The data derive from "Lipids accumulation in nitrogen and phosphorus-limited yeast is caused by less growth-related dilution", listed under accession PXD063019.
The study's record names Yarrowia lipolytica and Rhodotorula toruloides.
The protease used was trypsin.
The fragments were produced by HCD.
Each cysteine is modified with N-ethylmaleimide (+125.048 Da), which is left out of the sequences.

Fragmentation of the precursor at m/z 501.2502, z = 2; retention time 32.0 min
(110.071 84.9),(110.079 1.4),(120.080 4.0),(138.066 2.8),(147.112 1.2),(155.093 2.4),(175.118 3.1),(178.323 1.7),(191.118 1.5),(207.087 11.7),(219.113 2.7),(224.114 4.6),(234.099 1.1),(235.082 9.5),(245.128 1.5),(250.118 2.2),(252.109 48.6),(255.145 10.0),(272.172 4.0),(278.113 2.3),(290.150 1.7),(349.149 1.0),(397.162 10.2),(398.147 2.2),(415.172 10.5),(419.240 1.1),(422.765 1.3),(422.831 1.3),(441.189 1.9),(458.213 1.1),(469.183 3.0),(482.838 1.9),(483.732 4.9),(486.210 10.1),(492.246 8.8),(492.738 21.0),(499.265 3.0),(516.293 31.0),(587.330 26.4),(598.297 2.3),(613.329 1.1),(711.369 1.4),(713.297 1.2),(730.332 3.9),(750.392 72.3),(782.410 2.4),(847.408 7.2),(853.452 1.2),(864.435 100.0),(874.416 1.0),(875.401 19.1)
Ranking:
* HNYAPFPR (99%)
Formula: C47H64N14O11
Monoisotopic mass: 1000.4879 Da
Mass error: -2.0 ppm
Measured neutral mass: 1000.486 Da
Peak assignments: y7 (864.435) | immonium H (110.071) | y6 (750.392) | b2 (252.109) | y4 (516.293) | y5 (587.330) | precursor-17^2+ (492.738) | b3 (415.172) | b3-18 (397.162) | b4 (486.210) | y2-17 (255.145) | b2-17 (235.082) | precursor-18^2+ (492.246) | y7-17 (847.408) | a2 (224.114) | immonium F (120.080) | y2 (272.172) | b6 (730.332) | y1 (175.118) | y4-17 (499.265) | b4-17 (469.183) | internal NY (278.113) | b3-17 (398.147) | internal NY-28 (250.118) | internal PF (245.128) | b6-17 (713.297) | b2-18 (234.099) | a4 (458.213) | y3 (419.240) | internal NYA (349.149)